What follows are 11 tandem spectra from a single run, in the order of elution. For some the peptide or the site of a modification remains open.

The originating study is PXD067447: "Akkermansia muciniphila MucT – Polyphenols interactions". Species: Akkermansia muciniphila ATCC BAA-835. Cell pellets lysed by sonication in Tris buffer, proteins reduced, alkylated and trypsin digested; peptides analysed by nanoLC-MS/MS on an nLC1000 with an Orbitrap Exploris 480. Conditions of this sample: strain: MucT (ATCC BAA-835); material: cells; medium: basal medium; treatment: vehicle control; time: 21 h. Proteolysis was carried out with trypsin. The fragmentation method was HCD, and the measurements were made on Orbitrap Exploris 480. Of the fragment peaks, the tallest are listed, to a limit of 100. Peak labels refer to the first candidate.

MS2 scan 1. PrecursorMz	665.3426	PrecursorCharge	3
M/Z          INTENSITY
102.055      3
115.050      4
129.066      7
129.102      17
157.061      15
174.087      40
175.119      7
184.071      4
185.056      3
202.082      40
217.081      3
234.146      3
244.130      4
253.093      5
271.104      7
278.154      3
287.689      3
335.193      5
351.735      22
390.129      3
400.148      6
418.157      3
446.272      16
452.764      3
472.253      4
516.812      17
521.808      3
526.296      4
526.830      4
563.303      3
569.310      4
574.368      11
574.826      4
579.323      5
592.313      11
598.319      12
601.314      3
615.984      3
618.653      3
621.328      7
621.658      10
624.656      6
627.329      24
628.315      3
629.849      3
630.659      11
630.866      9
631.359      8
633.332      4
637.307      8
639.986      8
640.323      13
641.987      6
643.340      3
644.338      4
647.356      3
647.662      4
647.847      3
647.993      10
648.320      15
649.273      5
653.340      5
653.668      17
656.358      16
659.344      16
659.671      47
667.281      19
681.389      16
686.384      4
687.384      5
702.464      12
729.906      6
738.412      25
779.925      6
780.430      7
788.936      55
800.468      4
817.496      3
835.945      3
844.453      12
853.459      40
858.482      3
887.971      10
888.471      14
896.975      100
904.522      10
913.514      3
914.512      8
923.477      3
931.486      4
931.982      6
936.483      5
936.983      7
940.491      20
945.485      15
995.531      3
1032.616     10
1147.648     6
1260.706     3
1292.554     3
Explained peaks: 102.055 is imm E | 174.087 is a2 | 175.119 is y1 | 184.071 is b2-18 | 185.056 is b2-17 | 202.082 is b2 | 217.081 is int SE | 244.130 is int DK | 271.104 is b3-18 | 287.689 is y5^2 | 351.735 is y6^2 | 400.148 is b4-18 | 418.157 is b4 | 446.272 is y4 | 452.764 is y8^2 | 516.812 is y9^2 | 569.310 is y15^3 | 574.368 is y5 | 598.319 is y16^3 | 627.329 is y17^3 | 630.866 is y11^2 | 659.344 is precursor-18^3 | 659.671 is precursor-17^3 | 681.389 is y12^2 | 702.464 is y6 | 729.906 is y13-17^2 | 738.412 is y13^2 | 779.925 is y14-18^2 | 780.430 is y14-17^2 | 788.936 is y14^2 | 800.468 is y7-17 | 817.496 is y7 | 844.453 is y15-18^2 | 853.459 is y15^2 | 887.971 is y16-18^2 | 888.471 is y16-18^2 13C | 896.975 is y16^2 | 904.522 is y8 | 931.486 is y17-18^2 | 931.982 is y17-17^2 | 940.491 is y17^2 | 1032.616 is y9 | 1147.648 is y10 | 1292.554 is b12
Best match: NSSETNTLDKSDKKGLTR
Assignment confidence: confident
Looks chimeric with: ATDKNITIHTSK [z=2] - 234.146 is y2 | 335.193 is y3 | 472.253 is y4 | 643.340 is b6 | 686.384 is y6 | 913.514 is y8

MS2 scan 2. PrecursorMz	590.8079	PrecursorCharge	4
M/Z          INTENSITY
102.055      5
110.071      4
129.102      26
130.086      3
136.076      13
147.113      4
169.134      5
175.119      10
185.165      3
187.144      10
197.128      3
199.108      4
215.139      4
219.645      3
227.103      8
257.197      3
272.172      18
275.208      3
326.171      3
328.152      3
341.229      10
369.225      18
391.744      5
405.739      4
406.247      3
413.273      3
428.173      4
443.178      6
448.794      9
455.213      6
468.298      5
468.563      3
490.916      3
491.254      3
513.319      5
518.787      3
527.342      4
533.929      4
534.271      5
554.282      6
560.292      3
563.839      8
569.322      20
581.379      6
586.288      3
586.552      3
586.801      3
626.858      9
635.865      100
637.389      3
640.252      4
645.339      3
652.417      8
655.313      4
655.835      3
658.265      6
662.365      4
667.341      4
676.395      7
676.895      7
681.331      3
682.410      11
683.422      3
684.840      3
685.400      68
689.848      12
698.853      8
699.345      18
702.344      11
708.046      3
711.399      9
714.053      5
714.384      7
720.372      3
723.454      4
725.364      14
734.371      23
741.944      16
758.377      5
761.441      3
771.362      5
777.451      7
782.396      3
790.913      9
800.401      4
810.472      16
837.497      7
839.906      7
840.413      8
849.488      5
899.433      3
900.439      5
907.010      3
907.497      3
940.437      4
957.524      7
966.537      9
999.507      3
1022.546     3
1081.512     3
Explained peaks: 102.055 is imm E | 110.071 is imm H | 129.102 is y1-18 | 130.086 is y1-17 | 136.076 is imm Y | 147.113 is y1 | 219.645 is b4^2 | 257.197 is y2-18 | 275.208 is y2 | 341.229 is b3 | 406.247 is y3 | 490.916 is b12^3 | 491.254 is b12^3 13C | 533.929 is b13^3 | 569.322 is b5 | 586.552 is precursor-17^4 | 586.801 is precursor-17^4 13C | 645.339 is y6-17 | 662.365 is y6 | 667.341 is b11^2 | 682.410 is b6 | 758.377 is y13^2 | 761.441 is y7 | 800.401 is b13^2 | 839.906 is y14^2 | 840.413 is y14^2 13C
Best match: RAIPMIYNKMDHEVQGAMKK
Assignment confidence: probable

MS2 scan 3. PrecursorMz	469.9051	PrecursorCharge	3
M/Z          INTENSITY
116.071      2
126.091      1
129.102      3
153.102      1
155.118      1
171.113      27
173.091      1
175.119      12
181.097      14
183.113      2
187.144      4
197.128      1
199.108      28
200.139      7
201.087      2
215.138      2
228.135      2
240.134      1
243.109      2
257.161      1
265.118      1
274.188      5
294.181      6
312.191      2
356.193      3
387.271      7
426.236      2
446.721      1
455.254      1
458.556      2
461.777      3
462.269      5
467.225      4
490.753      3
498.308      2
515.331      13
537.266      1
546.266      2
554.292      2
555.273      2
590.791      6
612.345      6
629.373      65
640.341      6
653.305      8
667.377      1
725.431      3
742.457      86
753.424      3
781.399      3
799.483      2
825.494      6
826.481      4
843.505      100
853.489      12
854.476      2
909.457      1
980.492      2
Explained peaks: 175.119 is y1 | 200.139 is a2 | 228.135 is b2 | 446.721 is y6-17^2 | 467.225 is y3 | 490.753 is y7^2 | 546.266 is y8-18^2 | 555.273 is y8^2 | 590.791 is y9^2 | 653.305 is y4 | 781.399 is y5 | 909.457 is y6 | 980.492 is y7
Best match: NLAEAQKWYER
Assignment confidence: probable
Looks chimeric with: PTINQLVR [z=2] - 199.108 is b2 | 274.188 is y2 | 312.191 is b3 | 387.271 is y3 | 426.236 is b4 | 515.331 is y4 | 554.292 is b5 | 629.373 is y5 | 667.377 is b6 | 742.457 is y6 | 843.505 is y7

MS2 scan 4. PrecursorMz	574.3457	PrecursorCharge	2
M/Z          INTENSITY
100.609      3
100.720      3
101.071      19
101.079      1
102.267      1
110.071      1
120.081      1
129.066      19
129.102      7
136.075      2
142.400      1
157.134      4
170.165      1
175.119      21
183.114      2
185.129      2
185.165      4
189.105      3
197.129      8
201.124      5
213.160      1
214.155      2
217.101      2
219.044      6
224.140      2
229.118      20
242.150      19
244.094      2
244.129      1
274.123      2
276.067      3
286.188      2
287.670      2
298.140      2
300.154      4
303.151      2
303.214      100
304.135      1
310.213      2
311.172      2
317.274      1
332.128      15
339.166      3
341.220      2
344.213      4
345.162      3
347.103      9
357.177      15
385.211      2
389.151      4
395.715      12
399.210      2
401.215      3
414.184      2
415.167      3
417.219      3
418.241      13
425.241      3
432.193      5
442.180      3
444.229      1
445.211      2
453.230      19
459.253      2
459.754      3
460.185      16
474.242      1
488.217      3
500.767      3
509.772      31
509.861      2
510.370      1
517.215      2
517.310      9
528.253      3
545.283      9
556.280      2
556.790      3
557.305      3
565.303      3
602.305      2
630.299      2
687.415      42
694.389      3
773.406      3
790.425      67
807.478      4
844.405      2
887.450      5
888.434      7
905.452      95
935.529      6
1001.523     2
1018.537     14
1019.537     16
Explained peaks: 101.071 is imm Q | 136.075 is imm Y | 175.119 is y1 | 185.165 is a2 | 213.160 is b2 | 341.220 is b3 | 401.215 is y3-17 | 418.241 is y3 | 459.754 is y7-17^2 | 694.389 is y5 | 807.478 is y6 | 935.529 is y7
Best match: VIQLYLKDR
Assignment confidence: likely
Alternative assignments: VIQLYLDKR (unlikely)
Looks chimeric with: GALDCLGVDKR [z=2] - 129.066 is b2 | 242.150 is b3 | 303.214 is y2 | 357.177 is b4 | 460.185 is b5 | 517.310 is y4 | 687.415 is y6 | 790.425 is y7 | 905.452 is y8 | 1018.537 is y9

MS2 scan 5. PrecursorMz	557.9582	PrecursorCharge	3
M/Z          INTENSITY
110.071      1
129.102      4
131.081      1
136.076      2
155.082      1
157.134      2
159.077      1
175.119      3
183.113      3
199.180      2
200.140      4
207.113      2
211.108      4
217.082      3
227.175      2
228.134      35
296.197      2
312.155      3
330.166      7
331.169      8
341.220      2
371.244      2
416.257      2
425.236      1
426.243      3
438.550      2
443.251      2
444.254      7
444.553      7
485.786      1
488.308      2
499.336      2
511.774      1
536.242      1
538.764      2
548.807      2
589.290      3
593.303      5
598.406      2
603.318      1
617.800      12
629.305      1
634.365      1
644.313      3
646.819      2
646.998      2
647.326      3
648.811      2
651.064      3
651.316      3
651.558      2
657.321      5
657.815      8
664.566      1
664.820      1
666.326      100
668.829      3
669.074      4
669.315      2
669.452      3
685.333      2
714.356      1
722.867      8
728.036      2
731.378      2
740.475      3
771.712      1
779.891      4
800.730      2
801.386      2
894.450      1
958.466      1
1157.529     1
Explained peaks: 131.081 is int GT-28 | 155.082 is int PG | 159.077 is int GT | 175.119 is y1 | 200.140 is a2 | 211.108 is b2-17 | 228.134 is b2 | 341.220 is b3 | 444.553 is y12^3 | 538.764 is y9^2 | 589.290 is y10^2 | 617.800 is y11^2 | 657.321 is y12-18^2 | 657.815 is y12-17^2 | 666.326 is y12^2 | 714.356 is y13-17^2 | 722.867 is y13^2 | 779.891 is y14^2
Best match: LNIPGTTGGTNWRER
Assignment confidence: confident

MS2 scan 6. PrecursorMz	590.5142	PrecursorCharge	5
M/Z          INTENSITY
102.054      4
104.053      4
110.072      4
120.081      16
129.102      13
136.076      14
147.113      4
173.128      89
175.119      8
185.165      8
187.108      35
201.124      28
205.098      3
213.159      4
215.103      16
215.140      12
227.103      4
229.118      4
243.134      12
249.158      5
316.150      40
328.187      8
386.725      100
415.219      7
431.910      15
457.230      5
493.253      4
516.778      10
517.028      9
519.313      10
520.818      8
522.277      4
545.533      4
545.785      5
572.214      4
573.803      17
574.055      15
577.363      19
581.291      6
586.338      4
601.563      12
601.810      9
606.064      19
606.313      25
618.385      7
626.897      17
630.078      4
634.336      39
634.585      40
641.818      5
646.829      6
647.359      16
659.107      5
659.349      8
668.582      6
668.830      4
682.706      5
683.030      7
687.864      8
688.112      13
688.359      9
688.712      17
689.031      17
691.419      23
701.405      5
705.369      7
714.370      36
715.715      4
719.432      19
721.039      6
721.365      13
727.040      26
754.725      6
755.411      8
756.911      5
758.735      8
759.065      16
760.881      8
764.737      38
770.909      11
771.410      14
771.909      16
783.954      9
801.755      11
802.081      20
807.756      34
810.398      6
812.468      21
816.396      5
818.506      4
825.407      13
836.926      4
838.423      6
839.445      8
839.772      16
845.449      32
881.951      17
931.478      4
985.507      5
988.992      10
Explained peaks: 102.054 is imm E | 110.072 is imm H | 173.128 is a2 | 175.119 is y1 | 201.124 is b2 | 316.150 is b3 | 328.187 is int LDV | 386.725 is y6^2 | 415.219 is b4 | 431.910 is y10^3 | 457.230 is int DVLE | 522.277 is int DHIR | 647.359 is y10^2 | 727.040 is y19^3 | 755.411 is y6-17 | 764.737 is y20^3 | 770.909 is b15^2 | 771.410 is b15^2 13C | 771.909 is b15^2 13C2 | 807.756 is y21^3 | 845.449 is y22^3
Best match: SLDVLEIDGASNRGIDHIRDLRDNVR
Assignment confidence: confident

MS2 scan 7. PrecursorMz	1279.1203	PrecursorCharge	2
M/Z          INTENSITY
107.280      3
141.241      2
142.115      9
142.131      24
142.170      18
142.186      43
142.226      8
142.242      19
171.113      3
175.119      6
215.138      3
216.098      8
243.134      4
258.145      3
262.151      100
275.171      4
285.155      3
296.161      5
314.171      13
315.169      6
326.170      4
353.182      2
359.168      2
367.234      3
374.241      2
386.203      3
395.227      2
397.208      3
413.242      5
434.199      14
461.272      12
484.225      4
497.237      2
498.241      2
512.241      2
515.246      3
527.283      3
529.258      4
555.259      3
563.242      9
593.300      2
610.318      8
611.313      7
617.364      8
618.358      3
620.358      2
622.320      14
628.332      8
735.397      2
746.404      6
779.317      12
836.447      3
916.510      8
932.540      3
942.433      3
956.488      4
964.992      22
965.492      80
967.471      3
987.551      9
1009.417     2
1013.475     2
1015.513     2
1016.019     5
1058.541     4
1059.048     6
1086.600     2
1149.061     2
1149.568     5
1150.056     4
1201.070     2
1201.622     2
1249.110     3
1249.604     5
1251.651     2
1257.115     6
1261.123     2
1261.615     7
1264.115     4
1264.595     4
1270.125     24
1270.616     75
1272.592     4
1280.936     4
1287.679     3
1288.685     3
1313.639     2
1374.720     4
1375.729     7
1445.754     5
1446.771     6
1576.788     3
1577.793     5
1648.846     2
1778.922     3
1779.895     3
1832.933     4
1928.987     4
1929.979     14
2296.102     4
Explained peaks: 175.119 is y1 | 262.151 is y2 | 359.168 is y3-18 | 434.199 is y4 | 563.242 is y5 | 620.358 is b5 | 779.317 is y7 | 932.540 is b8 | 1201.070 is y22^2 | 1270.125 is precursor-18^2 | 1270.616 is precursor-17^2 | 1778.922 is b16 | 2296.102 is b21
Best match: RLVHNALQSMEGIVTESEEGDSR
Assignment confidence: probable
Looks chimeric with: EIAVNTPPSAMASSNVAGLEGVSVQK [z=2] - 243.134 is b2 | 275.171 is y2 | 314.171 is b3 | 374.241 is y3 | 413.242 is b4 | 461.272 is y4 | 527.283 is b5 | 617.364 is y6 | 628.332 is b6 | 746.404 is y7 | 916.510 is y9 | 987.551 is y10 | 1374.720 is y14 | 1445.754 is y15 | 1928.987 is y20

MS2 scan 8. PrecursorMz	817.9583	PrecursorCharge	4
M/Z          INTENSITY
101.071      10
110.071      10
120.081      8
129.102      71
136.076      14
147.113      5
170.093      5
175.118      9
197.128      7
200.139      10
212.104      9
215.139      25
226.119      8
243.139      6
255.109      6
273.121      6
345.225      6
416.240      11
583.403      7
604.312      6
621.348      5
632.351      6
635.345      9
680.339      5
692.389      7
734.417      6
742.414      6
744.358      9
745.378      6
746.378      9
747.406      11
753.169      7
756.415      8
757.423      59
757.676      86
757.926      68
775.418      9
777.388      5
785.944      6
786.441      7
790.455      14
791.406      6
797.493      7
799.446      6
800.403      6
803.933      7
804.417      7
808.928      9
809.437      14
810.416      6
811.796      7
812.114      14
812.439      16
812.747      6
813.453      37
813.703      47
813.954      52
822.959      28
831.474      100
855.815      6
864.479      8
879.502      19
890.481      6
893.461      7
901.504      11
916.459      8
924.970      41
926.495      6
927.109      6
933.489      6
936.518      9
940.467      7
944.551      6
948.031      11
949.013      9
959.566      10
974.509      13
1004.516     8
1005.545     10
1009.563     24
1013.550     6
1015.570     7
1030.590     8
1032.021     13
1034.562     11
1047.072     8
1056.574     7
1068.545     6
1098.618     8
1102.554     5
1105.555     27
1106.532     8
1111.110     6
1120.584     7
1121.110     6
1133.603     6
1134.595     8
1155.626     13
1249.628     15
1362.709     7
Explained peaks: 101.071 is imm Q | 110.071 is imm H | 120.081 is imm F | 175.118 is y1 | 200.139 is int AK | 212.104 is int PN | 215.139 is a2 | 243.139 is b2 | 255.109 is int GSQ-18 | 273.121 is int GSQ | 345.225 is y3 | 416.240 is y7^2 | 621.348 is y11-18^2 | 632.351 is y17^3 | 734.417 is y6 | 742.414 is y13-17^2 | 747.406 is b13-18^2 | 756.415 is b13^2 | 757.423 is y27^4 | 757.676 is y27^4 13C | 757.926 is y27^4 13C2 | 775.418 is y21^3 | 785.944 is y14-17^2 | 786.441 is y14-17^2 13C | 799.446 is b7-18 | 813.453 is b22^3 | 813.703 is precursor-17^4 | 813.954 is y15-18^2 | 822.959 is y15^2 | 831.474 is y7 | 855.815 is y23^3 | 879.502 is y16^2 | 901.504 is y24^3 | 948.031 is y17^2 | 949.013 is b17^2 | 959.566 is y8 | 1005.545 is b18^2 | 1009.563 is y27^3 | 1013.550 is y18^2 | 1047.072 is b19-18^2 | 1098.618 is b10-17 | 1111.110 is b20-18^2 | 1155.626 is b21^2
Best match: ELPNLHLKGLQMHIGSQLTQAKPFLEAVR
Assignment confidence: confident

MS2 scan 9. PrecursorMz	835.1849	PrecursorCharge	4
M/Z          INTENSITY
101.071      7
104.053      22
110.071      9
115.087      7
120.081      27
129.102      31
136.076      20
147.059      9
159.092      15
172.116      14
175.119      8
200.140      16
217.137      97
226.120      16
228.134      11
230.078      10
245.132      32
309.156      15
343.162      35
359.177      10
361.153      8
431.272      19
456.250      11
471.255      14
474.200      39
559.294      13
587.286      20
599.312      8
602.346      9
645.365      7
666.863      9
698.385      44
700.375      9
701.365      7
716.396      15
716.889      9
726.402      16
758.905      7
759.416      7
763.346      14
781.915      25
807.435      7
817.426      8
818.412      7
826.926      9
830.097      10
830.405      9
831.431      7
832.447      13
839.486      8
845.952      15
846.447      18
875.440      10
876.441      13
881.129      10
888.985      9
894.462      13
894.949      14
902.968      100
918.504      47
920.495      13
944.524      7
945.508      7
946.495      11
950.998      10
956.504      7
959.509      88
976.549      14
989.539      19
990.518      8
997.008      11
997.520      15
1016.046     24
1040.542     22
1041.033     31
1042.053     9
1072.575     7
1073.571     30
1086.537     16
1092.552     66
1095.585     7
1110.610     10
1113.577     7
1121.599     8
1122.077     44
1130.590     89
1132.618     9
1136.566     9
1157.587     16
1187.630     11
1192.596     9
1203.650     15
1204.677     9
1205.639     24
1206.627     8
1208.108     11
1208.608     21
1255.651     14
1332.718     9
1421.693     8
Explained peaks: 101.071 is imm Q | 120.081 is imm F | 129.102 is y1-18 | 136.076 is imm Y | 159.092 is imm W | 200.140 is a2 | 228.134 is b2 | 431.272 is y3 | 471.255 is b4 | 599.312 is b5 | 645.365 is y5 | 698.385 is b6 | 758.905 is y13^2 | 832.447 is y14^2 | 888.985 is y15^2 | 944.524 is y7 | 946.495 is y16^2 | 956.504 is y25^3 | 997.008 is y17^2 | 1040.542 is y18^2 | 1072.575 is y8 | 1095.585 is b10 | 1122.077 is y19^2 | 1157.587 is y20^2 | 1208.108 is y21^2 | 1208.608 is y21^2 13C
Best match: NIKDQVPQTAYSTDLFAACAKQWIVDQRK
Assignment confidence: confident
Looks chimeric with: MINDLINQMVEAGVHLGHQTRK [z=3] - 245.132 is b2 | 359.177 is b3 | 474.200 is b4 | 587.286 is b5 | 726.402 is y6 | 839.486 is y7 | 976.549 is y8 | 1332.718 is y12

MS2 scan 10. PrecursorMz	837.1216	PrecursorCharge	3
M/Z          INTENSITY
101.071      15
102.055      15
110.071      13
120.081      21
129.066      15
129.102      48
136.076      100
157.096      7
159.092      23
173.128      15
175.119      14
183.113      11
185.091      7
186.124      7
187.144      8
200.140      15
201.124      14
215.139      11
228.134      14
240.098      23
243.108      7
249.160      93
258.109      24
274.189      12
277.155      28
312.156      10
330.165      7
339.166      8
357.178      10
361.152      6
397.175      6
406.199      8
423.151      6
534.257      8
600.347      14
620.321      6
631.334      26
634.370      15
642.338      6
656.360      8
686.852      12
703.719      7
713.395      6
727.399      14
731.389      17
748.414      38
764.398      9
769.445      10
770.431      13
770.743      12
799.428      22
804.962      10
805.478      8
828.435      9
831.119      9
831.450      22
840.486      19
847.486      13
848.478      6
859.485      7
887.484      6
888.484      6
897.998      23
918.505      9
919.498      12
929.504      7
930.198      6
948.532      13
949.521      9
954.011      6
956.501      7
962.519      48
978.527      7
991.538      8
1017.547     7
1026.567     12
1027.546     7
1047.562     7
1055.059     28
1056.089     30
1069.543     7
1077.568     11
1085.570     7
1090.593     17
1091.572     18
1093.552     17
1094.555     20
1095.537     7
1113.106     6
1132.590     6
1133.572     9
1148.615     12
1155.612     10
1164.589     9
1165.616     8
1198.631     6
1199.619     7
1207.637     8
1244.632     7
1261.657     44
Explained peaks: 102.055 is imm E | 110.071 is imm H | 173.128 is a2 | 175.119 is y1 | 183.113 is b2-18 | 201.124 is b2 | 228.134 is int AVG | 240.098 is int EAG-18 | 258.109 is int EAG | 312.156 is b3-18 | 330.165 is b3 | 656.360 is y12^2 | 727.399 is y21^3 | 769.445 is y14^2 | 799.428 is y23^3 | 804.962 is y15^2 | 831.119 is precursor-18^3 | 831.450 is precursor-17^3 | 840.486 is y16^2 | 897.998 is y17^2 | 954.011 is y18-17^2 | 962.519 is y18^2 | 1017.547 is y19-18^2 | 1026.567 is y19^2 | 1090.593 is y21^2 | 1132.590 is b22^2 | 1198.631 is b12
Best match: LSEAGKEDAALLGHMMLAVGRIAR
Assignment confidence: confident

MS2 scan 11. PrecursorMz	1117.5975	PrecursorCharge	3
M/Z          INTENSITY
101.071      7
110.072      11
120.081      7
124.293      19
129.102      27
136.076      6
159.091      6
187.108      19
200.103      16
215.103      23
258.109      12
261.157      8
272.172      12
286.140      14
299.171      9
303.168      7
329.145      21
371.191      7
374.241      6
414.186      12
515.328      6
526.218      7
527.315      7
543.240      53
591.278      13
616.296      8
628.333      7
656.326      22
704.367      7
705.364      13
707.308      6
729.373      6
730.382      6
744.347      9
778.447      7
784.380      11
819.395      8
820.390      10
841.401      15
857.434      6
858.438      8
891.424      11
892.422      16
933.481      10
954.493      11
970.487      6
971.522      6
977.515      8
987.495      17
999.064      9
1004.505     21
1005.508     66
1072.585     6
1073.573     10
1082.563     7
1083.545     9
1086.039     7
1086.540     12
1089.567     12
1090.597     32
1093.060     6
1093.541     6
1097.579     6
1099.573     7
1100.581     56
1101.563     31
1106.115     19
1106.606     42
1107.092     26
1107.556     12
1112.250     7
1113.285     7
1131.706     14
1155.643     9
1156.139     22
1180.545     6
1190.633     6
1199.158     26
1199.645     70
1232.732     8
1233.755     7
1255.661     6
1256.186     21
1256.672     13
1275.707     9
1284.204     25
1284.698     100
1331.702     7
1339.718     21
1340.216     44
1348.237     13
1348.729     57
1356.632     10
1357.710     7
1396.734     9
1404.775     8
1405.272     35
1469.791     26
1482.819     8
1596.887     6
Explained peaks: 101.071 is imm Q | 129.102 is y1-18 | 136.076 is imm Y | 187.108 is a2 | 215.103 is b2 | 261.157 is y2 | 286.140 is b3 | 299.171 is int VAQ | 329.145 is int AQE | 371.191 is int QEI | 374.241 is y3 | 526.218 is b5-17 | 543.240 is b5 | 628.333 is a6 | 656.326 is b6 | 778.447 is y7 | 784.380 is b7 | 841.401 is b8 | 954.493 is b9 | 1097.579 is y20-17^2 | 1106.115 is y20^2 | 1131.706 is y10 | 1155.643 is y21^2 | 1156.139 is y21^2 13C | 1190.633 is y22-17^2 | 1199.158 is y22^2 | 1232.732 is y11 | 1275.707 is y24-17^2 | 1284.204 is y24^2 | 1339.718 is y25-17^2 | 1340.216 is y25-17^2 13C | 1348.237 is y25^2 | 1404.775 is y26^2 | 1482.819 is y13
Best match: DVAQEIQGLSVSQATDILSYTPKKGAYLLNK
Assignment confidence: confident